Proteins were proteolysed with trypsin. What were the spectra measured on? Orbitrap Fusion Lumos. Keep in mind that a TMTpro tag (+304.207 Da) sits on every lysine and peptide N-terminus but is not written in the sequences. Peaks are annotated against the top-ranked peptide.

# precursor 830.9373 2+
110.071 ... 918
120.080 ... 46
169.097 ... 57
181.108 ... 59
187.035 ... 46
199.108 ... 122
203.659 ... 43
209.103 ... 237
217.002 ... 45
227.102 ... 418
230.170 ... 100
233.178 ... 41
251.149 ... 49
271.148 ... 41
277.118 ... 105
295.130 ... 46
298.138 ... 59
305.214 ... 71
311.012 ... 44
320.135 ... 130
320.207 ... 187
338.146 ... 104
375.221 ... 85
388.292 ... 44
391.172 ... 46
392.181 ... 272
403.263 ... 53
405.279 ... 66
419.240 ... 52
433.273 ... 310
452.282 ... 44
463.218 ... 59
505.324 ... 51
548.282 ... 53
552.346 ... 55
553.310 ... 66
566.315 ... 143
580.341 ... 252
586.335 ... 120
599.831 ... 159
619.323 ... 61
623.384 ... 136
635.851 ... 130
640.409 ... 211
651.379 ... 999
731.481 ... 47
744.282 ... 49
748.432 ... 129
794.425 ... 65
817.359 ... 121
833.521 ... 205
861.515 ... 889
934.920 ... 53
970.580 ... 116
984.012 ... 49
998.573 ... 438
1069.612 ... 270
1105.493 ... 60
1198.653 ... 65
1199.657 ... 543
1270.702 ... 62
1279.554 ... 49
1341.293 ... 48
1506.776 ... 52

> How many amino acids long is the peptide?
Number of residues: 12.

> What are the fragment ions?
295.130 y2 +EF, 392.181 y3 +P, 463.218 y4 +A, 433.273 b1 +Q, 580.341 b2 +F, 651.379 b3 +A, 748.432 b4 +P, 861.515 b5 +I, 998.573 b6 +H, 1069.612 b7 +A, 1198.653 b8 +E, 599.831 b8++, 277.118 y2-H2O, 405.279 a1, 552.346 a2, 623.384 a3, 833.521 a5, 970.580 a6, 169.097 int. AP, 181.108 int. HA-CO, 199.108 int. PE-CO, 209.103 int. HA, 227.102 int. PE, 251.149 int. IH, 298.138 int. EAP, 320.135 int. HAE-H2O, 338.146 int. HAE, 419.240 int. APIH, 548.282 int. PIHAE, 619.323 int. PIHAEA, 110.071 immonium H, 120.080 immonium F, 305.214 cleaved tag

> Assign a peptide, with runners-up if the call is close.
QFAPIHAEAPEF, firm, 99%

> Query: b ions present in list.
b1, b2, b3, b4, b5, b6, b7 and b8.

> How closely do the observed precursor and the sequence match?
The theoretical value, m/z 830.9364, yields a relative error of +1.1 ppm.

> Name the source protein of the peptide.
ATP synthase F(1) complex catalytic subunit beta, mitochondrial (Atp5f1b, P56480), residues 162 to 173.

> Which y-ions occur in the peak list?
y2, y3 and y4.